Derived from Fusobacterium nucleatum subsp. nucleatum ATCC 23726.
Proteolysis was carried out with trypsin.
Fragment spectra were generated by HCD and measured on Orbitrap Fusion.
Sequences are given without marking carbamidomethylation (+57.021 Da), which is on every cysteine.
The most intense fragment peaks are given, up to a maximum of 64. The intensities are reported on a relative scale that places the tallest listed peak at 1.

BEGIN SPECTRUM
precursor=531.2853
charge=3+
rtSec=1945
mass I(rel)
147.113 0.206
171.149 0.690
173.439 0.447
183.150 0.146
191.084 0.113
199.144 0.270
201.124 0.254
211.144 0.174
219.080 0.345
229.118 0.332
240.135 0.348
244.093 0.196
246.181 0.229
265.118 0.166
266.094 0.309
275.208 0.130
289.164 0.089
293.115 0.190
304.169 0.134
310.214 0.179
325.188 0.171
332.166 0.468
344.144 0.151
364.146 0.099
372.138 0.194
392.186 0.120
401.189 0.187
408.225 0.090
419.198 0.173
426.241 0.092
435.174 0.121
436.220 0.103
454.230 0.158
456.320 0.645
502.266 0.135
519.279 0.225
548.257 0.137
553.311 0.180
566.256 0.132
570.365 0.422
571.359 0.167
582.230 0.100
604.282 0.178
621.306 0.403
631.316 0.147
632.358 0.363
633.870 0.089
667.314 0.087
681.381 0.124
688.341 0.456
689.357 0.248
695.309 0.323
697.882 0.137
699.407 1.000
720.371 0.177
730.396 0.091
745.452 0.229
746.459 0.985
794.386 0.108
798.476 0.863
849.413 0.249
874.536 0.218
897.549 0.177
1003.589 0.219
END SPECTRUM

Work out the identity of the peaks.
y(1)	147.113
y(2)	246.181
y(4)	456.320
y(5)	570.365
y(6)	699.407
y(7)	798.476
y(8)	897.549
b(2)	219.080
b(3)	332.166
b(4)	419.198
b(5)	566.256
b(6)	695.309
b(7)	794.386
b(4)-H2O	401.189
b(5)-CH4SO	502.266
b(5)-H2O	548.257
a(2)	191.084
a(3)	304.169
a(6)	667.314
PIV internal	310.214
NPI internal	325.188
ENPI internal	454.230

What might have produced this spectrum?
{"M[Oxidation]ALSFEVVENPIVK": "near certain"}

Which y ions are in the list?
y1, y2, y4, y5, y6, y7 and y8.

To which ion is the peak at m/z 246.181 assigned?
m/z 246.181 is y(2): the last 2 residues (VK), charge 1+.

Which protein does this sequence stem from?
Outer membrane protein, OMP85 family (HMPREF0397_1768, D5REY3), residues 186 to 199.